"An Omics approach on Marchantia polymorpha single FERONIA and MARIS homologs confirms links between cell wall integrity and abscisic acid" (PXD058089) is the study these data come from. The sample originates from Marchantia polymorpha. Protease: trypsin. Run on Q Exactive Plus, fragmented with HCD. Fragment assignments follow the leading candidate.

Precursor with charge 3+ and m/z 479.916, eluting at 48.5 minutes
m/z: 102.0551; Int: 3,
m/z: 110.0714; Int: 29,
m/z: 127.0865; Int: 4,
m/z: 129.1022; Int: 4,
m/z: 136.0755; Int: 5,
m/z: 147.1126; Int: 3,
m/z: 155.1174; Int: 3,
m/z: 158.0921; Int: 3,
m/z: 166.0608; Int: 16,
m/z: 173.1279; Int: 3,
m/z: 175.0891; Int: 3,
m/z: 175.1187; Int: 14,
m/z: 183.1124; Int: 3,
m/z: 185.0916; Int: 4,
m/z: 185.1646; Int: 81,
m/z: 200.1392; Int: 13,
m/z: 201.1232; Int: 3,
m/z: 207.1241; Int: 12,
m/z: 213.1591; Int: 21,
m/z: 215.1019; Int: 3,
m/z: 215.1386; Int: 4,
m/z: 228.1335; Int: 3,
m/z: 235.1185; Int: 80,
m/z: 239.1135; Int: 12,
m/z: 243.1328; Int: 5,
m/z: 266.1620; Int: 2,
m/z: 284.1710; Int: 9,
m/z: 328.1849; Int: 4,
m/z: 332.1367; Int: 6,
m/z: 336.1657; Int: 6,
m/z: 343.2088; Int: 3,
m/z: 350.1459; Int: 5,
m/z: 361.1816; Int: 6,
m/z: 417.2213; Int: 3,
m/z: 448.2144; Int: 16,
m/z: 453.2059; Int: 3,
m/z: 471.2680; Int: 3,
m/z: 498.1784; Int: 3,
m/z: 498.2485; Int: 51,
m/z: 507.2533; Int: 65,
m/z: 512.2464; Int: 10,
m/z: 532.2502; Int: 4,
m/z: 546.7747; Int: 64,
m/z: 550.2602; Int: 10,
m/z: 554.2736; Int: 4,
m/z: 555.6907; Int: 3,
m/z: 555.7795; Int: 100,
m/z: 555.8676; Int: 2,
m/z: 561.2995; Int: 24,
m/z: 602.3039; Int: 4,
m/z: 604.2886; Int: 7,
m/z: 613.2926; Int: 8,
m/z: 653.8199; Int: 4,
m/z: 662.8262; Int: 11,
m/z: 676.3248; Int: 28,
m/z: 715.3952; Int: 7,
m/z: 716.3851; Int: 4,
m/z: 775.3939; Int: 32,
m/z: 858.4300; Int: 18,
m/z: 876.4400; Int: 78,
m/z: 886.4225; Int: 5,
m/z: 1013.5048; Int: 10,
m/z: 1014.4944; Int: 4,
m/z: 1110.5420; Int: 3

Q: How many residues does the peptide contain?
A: 13 amino acid residues.

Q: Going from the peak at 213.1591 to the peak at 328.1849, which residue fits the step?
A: Gap: 115.0258 | Match: aspartate (D) | Residue mass: 115.0269

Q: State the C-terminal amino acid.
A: R, arginine.

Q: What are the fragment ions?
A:
mz,ion
175.1187,y1
361.1816,y3
448.2144,y4
561.2995,y5
676.3248,y6
775.3939,y7
876.4400,y8
1013.5048,y9
507.2533,y9 2+
1110.5420,y10
555.7795,y10 2+
613.2926,y11 2+
662.8262,y12 2+
213.1591,b2
328.1849,b3
158.0921,y1-NH3
858.4300,y8-H2O
498.2485,y9-H2O 2+
546.7747,y10-H2O 2+
604.2886,y11-H2O 2+
653.8199,y12-H2O 2+
185.1646,a2
173.1279,int TV-CO
183.1124,int TV-H2O
201.1232,int TV
207.1241,int PH-CO
215.1019,int VD
235.1185,int PH
239.1135,int HT
336.1657,int PHT
350.1459,int DPH
453.2059,int HTVD
550.2602,int PHTVD
102.0551,imm E
110.0714,imm H

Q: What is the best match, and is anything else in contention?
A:
* IVDPHTVDISGER: 99%

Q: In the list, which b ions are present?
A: b2 and b3.

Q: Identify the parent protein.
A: Glutathione reductase (AXG93_3818s1160, A0A176VGN7), residues 209 to 221; number of other genes with the same peptide: 1.